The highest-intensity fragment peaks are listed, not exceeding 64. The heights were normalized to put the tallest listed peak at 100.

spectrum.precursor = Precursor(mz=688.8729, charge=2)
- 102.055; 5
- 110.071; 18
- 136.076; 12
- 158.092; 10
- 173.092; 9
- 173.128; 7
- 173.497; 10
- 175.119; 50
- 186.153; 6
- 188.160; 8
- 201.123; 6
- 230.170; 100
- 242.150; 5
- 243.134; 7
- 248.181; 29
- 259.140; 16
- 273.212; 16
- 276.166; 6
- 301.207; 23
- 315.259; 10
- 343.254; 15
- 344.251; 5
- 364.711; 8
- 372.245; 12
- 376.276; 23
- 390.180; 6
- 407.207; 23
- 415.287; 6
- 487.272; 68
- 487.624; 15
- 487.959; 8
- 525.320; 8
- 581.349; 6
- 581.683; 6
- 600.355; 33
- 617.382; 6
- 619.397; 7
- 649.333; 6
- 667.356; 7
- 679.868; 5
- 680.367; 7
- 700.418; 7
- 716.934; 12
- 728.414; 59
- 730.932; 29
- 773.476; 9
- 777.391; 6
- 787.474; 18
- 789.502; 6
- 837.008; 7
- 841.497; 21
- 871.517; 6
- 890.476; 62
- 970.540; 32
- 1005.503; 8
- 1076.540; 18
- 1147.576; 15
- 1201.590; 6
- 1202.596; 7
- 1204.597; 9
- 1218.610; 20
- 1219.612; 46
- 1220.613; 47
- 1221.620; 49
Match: (+229.16)-AADLQLEMTR
Assignment confidence: 0.99
Modified residues: a TMT 6/10/11-plex tag on the N-terminus; Molecular formula: C55[13C]4H102N15[15N]O19S; Calculated monoisotopic mass: 1375.7332 Da; Error: -1.4 ppm; Cleavages seen: 9 of 9; From protein: Branched-chain-amino-acid aminotransferase, mitochondrial (BCAT2, A0A8D1P2D0); Protein positions: 239-248
Fragment matches:
102.055,immonium E
158.092,y(1)-NH3
175.119,y(1)
230.170,intact tag
242.150,internal-LQ
243.134,internal-LE
259.140,y(2)-NH3
273.212,a(1)
276.166,y(2)
301.207,b(1)
344.251,a(2)
372.245,b(2)
390.180,y(3)-NH3
407.207,y(3)
487.272,b(3)
600.355,b(4)
649.333,y(5)
679.868,precursor-H2O++
680.367,precursor-H2O++ M+1
700.418,a(5)
728.414,b(5)
777.391,y(6)
841.497,b(6)
890.476,y(7)
970.540,b(7)
1005.503,y(8)
1076.540,y(9)

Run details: Species sampled: Sus scrofa domesticus. Sample details: strain: Large White; material: myocardial tissue. The protein sample was treated with trypsin for digestion. Which instrument and fragmentation? Orbitrap Fusion and HCD.